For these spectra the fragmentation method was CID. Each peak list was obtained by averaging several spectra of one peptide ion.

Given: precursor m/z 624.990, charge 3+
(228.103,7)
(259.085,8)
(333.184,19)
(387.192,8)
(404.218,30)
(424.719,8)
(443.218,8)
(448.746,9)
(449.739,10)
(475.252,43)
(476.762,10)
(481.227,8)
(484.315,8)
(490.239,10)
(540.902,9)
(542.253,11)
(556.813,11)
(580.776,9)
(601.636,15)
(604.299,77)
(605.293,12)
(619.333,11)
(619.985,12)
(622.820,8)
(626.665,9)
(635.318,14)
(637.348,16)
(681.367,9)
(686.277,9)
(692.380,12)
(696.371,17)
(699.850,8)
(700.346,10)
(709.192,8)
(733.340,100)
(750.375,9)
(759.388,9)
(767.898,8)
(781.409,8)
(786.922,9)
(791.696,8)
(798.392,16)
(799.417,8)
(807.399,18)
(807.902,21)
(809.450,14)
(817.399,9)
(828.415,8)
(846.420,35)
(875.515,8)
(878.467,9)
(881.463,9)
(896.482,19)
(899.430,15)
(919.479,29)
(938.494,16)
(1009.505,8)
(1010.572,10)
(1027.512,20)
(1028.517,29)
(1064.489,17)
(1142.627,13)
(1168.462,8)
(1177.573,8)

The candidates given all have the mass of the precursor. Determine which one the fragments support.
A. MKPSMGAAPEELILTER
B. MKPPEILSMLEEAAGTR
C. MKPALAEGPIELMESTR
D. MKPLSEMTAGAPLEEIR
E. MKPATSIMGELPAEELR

Option B: MKPPEILSMLEEAAGTR. Matched b and y ion counts: 1 for A, 17 for B, 3 for C, 2 for D and 1 for E.

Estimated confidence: confident
Peak labels: y(3) (333.184) | y(4) (404.218) | y(5) (475.252) | y(6) (604.299) | y(7) (733.340) | y(8) (846.420) | y(10) (1064.489) | y(11) (1177.573) | y(15)^2+ (807.399) | b(6) (696.371) | b(7) (809.450) | b(8) (896.482) | b(8)^2+ (448.746) | b(9) (1027.512) | b(11)^2+ (635.318) | b(12)^2+ (699.850) | b(15)^2+ (799.417) | y(4)-NH3 (387.192) | y(8)-H2O (828.415) | y(11)-NH3^2+ (580.776) | y(14)-NH3^2+ (750.375) | y(15)-H2O^2+ (798.392) | b(8)-H2O (878.467) | b(9)-H2O (1009.505) | int(EE) (259.085) | int(PPEILS) (637.348) | y(6) isotope (605.293) | b(12)^2+ isotope (700.346) | y(15)^2+ isotope (807.902)